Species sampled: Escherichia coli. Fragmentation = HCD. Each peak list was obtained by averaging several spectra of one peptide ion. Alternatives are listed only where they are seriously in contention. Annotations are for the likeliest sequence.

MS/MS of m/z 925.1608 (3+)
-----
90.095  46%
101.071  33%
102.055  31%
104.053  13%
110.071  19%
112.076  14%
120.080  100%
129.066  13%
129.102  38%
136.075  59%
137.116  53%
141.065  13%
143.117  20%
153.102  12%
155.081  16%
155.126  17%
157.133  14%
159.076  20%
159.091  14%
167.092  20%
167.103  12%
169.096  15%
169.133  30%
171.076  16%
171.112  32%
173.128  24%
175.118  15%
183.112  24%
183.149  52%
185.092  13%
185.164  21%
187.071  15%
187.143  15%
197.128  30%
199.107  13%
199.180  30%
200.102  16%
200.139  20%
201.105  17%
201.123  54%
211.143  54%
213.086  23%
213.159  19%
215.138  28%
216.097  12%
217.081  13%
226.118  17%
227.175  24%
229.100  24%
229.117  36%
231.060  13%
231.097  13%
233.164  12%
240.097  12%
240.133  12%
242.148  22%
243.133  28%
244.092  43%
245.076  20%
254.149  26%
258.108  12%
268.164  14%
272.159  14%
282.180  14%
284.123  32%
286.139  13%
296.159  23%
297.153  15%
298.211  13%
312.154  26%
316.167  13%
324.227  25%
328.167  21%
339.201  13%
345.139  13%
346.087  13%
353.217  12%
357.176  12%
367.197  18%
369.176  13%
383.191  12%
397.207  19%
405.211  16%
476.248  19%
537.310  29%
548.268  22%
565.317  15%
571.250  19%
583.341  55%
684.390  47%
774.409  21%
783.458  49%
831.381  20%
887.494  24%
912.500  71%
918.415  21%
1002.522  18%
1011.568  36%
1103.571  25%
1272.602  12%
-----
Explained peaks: 242.148 = y(2) +GR[+10.0083] | 405.211 = y(3) +Y | 476.248 = y(4) +A | 774.409 = y(7) +NAL | 887.494 = y(8) +I | 1002.522 = y(9) +D | 1103.571 = y(10) +T | 227.175 = b(2) +IL | 324.227 = b(3) +P | 199.180 = a(2) | 101.071 = Q immonium | 104.053 = M immonium | 136.075 = Y immonium
Proposed sequence: ILPMVQDILTTSGTSLTDINALAYGR[+10.0083]
ID confidence: fairly high
Elemental formula: C115[13C]6H203N27[15N]4O40S
Calculated monoisotopic mass: 2772.4607 Da
Source protein: tRNA threonylcarbamoyladenosine biosynthesis protein TsaB (tsaB, P76256)
Position in protein: 38-63
Species: Escherichia coli
Residues whose order the peaks leave open: M4-L16, N20-L22, G25-R26